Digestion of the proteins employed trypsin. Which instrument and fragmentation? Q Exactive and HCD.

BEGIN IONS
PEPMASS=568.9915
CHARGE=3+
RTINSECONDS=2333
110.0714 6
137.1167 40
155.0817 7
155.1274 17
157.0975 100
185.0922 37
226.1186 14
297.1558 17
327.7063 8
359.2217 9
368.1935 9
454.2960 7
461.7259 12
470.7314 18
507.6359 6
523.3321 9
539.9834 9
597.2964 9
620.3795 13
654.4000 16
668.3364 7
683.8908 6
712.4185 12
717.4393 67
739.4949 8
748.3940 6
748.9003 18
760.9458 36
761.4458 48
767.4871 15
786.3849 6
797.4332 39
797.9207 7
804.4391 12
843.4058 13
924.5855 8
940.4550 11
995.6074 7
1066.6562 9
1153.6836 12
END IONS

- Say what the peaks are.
  137.12 y1-18
155.08 PG internal
155.13 y1
157.10 a2
185.09 b2
226.12 PGA internal
297.16 PGAA internal
359.22 y7(2+)
368.19 PGAAA internal
523.33 y5
539.98 y18(3+)
620.38 y6
712.42 y16(2+)
717.44 y7
760.95 y17(2+)
761.45 y17(2+) M+1
924.59 y9
995.61 y10
1066.66 y11
1153.68 y12

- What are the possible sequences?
  SPPGAAASAAAK[Label:13C(6)15N(2)]PPPLSAK[Label:13C(6)15N(2)], very high, 99%